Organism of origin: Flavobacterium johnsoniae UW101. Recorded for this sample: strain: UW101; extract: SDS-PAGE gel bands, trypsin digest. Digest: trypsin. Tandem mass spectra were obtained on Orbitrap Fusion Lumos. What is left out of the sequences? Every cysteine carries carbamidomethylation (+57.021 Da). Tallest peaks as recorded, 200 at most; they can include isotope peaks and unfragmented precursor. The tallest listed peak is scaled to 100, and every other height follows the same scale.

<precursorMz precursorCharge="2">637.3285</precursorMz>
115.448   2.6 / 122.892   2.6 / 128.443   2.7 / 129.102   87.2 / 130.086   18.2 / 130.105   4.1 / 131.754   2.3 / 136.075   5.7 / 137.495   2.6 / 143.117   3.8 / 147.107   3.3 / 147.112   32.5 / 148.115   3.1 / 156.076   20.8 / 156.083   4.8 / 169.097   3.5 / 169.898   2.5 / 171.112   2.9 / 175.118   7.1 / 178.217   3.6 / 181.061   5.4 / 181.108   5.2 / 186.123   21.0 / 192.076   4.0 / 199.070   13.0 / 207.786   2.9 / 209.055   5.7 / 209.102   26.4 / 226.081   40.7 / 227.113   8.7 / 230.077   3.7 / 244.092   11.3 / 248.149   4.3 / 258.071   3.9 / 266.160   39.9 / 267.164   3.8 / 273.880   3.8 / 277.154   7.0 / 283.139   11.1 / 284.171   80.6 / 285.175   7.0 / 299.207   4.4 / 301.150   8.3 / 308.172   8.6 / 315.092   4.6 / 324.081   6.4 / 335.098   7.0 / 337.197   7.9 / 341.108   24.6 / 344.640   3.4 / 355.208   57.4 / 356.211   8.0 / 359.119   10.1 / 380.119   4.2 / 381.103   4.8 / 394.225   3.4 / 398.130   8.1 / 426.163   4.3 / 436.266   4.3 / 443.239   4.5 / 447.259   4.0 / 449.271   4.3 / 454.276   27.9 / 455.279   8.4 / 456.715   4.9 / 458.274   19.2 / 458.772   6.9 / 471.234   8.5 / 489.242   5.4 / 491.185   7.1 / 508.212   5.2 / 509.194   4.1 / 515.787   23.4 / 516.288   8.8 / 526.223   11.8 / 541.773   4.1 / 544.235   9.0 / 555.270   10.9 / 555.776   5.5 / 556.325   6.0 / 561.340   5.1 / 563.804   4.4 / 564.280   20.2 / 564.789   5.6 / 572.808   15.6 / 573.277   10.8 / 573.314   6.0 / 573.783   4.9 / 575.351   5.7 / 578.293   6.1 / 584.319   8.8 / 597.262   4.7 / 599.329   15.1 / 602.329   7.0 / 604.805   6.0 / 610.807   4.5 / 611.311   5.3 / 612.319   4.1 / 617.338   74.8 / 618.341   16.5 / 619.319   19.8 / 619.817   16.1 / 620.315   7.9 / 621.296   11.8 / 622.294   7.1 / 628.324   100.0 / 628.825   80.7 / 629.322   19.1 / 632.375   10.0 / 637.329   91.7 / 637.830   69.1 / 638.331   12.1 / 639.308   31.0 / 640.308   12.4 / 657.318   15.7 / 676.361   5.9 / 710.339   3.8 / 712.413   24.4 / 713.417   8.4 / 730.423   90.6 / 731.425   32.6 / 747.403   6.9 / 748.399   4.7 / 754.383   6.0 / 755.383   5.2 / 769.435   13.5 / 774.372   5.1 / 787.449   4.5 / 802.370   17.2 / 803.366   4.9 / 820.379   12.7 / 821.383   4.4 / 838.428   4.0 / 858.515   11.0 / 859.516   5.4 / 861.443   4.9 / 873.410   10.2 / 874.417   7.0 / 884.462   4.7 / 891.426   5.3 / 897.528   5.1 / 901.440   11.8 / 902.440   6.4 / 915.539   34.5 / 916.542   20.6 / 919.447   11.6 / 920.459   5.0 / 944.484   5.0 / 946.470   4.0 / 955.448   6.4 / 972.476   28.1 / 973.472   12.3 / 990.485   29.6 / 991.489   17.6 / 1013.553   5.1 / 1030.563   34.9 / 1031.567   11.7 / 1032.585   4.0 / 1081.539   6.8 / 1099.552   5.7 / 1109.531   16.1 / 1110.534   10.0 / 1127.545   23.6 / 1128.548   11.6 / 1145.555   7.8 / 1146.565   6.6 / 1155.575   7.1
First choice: ENDGKLYVAHK
Probability: 0.99
Next best: none
Elemental formula: C56H88N16O18 | Monoisotopic mass: 1272.6463 Da | Error: -3.0 ppm | Bonds covered: 10 of 10 | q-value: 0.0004 | Source protein: Hypothetical lipoprotein (Fjoh_0092, A5FNU6) | Position in protein: 173-183 | Protein's organism: Flavobacterium johnsoniae | Precursor neutral mass: 1272.642 Da | Cleavage: one end was not made by the enzyme
Fragment assignments: y(1)-H2O (129.102), y(1)-NH3 (130.086), y(1)-H2O+i (130.105), immonium Y (136.075), VA-CO internal (143.117), y(1) (147.112), y(1)+i (148.115), VA internal (171.112), AH-CO internal (181.108), GK internal (186.123), AH internal (209.102), b(2)-H2O (226.081), ND internal (230.077), b(2) (244.092), y(2)-H2O (266.160), y(2)-H2O+i (267.164), LY internal (277.154), y(2) (284.171), y(2)+i (285.175), GKL internal (299.207), DGK internal (301.150), VAH internal (308.172), y(3)-H2O (337.197), b(3)-H2O (341.108), y(3) (355.208), y(3)+i (356.211), b(3) (359.119), b(4)-H2O (398.130), y(4)-H2O (436.266), LYVA internal (447.259), y(4) (454.276), y(4)+i (455.279), y(8)²⁺ (458.274), y(8)²⁺+i (458.772), YVAH internal (471.234), y(9)²⁺ (515.787), y(9)²⁺+i (516.288), b(5)-H2O (526.223), b(5) (544.235), b(10)-H2O²⁺ (555.270), b(10)-H2O²⁺+i (555.776), y(10)-H2O²⁺ (563.804), b(10)²⁺ (564.280), y(10)²⁺ (572.808), y(10)²⁺+i (573.314), y(5) (617.338), y(5)+i (618.341), precursor-H2O²⁺ (628.324), precursor-H2O²⁺+i (628.825), a(6) (629.322), precursor²⁺ (637.329), precursor²⁺+i (637.830), precursor²⁺+2i (638.331), b(6)-H2O (639.308), b(6)-H2O+i (640.308), b(6) (657.318), y(6) (730.423), y(6)+i (731.425), b(7)-H2O (802.370), b(7)-H2O+i (803.366), b(7) (820.379), b(7)+i (821.383), y(7) (858.515), y(7)+i (859.516), b(8)-H2O (901.440), b(8)-H2O+i (902.440), y(8) (915.539), y(8)+i (916.542), b(8) (919.447), b(9)-H2O (972.476), b(9)-H2O+i (973.472), b(9) (990.485), b(9)+i (991.489), y(9) (1030.563), y(9)+i (1031.567), a(10) (1099.552), b(10)-H2O (1109.531), b(10)-H2O+i (1110.534), b(10) (1127.545), b(10)+i (1128.548)